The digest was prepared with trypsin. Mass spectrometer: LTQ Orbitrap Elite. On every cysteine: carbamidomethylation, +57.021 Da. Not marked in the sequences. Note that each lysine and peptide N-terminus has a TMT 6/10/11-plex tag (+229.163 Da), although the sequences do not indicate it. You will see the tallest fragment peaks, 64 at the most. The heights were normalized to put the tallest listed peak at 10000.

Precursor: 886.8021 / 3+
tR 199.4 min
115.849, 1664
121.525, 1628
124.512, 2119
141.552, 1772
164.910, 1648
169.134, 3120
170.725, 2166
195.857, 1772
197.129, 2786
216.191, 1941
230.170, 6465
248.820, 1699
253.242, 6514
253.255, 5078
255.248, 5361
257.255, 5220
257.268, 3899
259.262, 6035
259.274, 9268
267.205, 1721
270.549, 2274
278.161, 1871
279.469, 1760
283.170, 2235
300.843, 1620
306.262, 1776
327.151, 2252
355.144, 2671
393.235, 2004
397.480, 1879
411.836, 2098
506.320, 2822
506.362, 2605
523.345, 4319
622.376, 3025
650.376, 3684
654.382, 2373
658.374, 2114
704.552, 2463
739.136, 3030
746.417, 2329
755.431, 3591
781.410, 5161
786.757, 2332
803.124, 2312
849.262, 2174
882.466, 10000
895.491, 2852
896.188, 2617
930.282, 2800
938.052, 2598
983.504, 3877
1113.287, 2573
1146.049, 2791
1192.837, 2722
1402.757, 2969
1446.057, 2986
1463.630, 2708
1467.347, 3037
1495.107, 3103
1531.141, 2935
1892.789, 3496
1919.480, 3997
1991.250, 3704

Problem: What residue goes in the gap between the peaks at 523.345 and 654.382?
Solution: gap=131.037; residue=methionine (M); residue mass=131.040

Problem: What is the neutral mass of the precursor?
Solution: Applying (m/z − 1.00728) × 3 yields 2657.384 Da.

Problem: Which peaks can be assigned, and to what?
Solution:
y2 +FK 523.35
y3 +M 654.38
y4 +T 755.43
b1 +Y 393.24
b2 +L 506.32
b4 +GS 650.38
b5 +M 781.41
b6 +T 882.47
b7 +T 983.50
a4 622.38
cleaved tag 230.17

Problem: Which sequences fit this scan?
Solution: YLGSMTTPPCAPVIWTMFK
How sure: 99%

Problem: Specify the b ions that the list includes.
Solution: b1, b2, b4, b5, b6 and b7.

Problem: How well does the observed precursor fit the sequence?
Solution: Calculated m/z 886.8015 implies an error of +0.7 ppm.